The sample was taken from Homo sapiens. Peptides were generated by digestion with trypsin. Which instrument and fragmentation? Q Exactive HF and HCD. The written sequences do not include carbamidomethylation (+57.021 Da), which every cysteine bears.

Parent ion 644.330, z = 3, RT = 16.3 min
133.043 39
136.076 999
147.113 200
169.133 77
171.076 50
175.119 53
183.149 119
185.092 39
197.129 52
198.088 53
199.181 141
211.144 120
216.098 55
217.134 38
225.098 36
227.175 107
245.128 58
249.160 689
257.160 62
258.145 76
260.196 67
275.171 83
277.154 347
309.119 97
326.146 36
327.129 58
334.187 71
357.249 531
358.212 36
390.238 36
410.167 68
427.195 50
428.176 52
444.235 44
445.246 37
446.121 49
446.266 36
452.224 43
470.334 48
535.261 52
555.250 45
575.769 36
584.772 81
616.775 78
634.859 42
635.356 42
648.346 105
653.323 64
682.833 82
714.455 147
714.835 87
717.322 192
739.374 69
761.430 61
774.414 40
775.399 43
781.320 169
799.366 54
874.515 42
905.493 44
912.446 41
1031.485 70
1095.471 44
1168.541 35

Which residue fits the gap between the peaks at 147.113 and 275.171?
Subtraction gives 128.058, which matches the residue mass of glutamine (Q) (128.059).

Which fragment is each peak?
136.076: immonium Y | 147.113: y1+ | 169.133: internal PV-CO | 183.149: internal LP-CO | 197.129: internal PV | 199.181: internal LI-CO | 211.144: internal LP | 225.098: internal HS | 227.175: internal LI | 249.160: a2+ | 257.160: y2-H2O+ | 258.145: y2-NH3+ | 275.171: y2+ | 277.154: b2+ | 334.187: internal PVH | 390.238: b3+ | 452.224: internal HSNI | 535.261: internal PVHSN | 584.772: y10-CH4SO++ | 616.775: y10++ | 648.346: internal PVHSNI | 682.833: y12-CH4SO++ | 714.835: y12++ | 717.322: y6-CH4SO+ | 781.320: y6+ | 1031.485: y9-CH4SO+ | 1095.471: y9+ | 1168.541: y10-CH4SO+

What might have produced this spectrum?
YLILPVHSNIPM(+15.99)M(+15.99)DQK
Estimated confidence: very high

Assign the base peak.
The signal at m/z 136.076 is annotated immonium Y: the immonium ion of tyrosine.

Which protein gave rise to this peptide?
ATP-dependent RNA helicase DHX30 (DHX30, Q7L2E3), residues 699 to 714.

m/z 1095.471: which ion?
m/z 1095.471 is assigned as y9+, that is, the last 9 residues (SNIPMMDQK), charge 1+.

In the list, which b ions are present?
b2 and b3.